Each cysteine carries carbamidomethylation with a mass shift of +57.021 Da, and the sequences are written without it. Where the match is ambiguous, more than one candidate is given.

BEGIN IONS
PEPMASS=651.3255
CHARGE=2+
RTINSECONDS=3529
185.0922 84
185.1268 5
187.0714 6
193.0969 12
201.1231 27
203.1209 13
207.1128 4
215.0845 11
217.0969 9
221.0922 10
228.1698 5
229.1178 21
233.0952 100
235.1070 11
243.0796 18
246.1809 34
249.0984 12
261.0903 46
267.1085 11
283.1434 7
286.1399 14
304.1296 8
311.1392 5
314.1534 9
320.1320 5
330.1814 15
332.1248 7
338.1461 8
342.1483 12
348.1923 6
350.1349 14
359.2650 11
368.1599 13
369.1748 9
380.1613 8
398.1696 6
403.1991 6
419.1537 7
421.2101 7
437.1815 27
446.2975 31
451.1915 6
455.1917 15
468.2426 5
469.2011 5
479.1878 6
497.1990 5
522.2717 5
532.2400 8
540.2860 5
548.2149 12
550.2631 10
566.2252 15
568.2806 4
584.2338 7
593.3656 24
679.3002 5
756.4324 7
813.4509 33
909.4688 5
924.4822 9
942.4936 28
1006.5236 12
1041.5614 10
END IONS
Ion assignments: {"y2-H2O": 228.1698, "a2": 233.0952, "b2-H2O": 243.0796, "y2": 246.1809, "b2": 261.0903, "internal-VEG": 286.1399, "internal-FSI-H2O": 330.1814, "internal-EGY-H2O": 332.1248, "b3-H2O": 342.1483, "internal-FSI": 348.1923, "internal-EGY": 350.1349, "y3": 359.2650, "internal-GYF": 368.1599, "internal-YFS-H2O": 380.1613, "internal-YFS": 398.1696, "y4": 446.2975, "internal-GYFS": 455.1917, "internal-EGYF": 497.1990, "y5": 593.3656, "y6": 756.4324, "y7": 813.4509, "y8-H2O": 924.4822, "y8": 942.4936, "y9": 1041.5614}
Suggested sequence: EMVEGYFSIVK
Certainty: very high, 99%
Alternatives: none found
Molecular formula: C60H92N12O18S
Calculated monoisotopic mass: 1300.6373 Da
Error: -0.7 ppm
Bond coverage: 8 of 10
Protein match: GTP-binding protein (LMXM_08_29_2200, E9ALK3)
Organism: Leishmania mexicana
Stretches of unproven order: E1-M2, V10-K11

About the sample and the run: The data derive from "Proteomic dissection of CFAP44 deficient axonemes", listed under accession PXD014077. Derived from Leishmania mexicana MHOM/GT/2001/U1103. Conditions of this sample: strain: MHOM/GT/2001/U1103 Cas9 T7; material: flagellar skeletons (axonemes) of promastigotes; genotype: parental (Cas9 T7); extract: detergent- and salt-insoluble flagellar skeleton fraction. Proteins were digested with trypsin. The mass spectrometer used was Q Exactive, with HCD as the fragmentation method.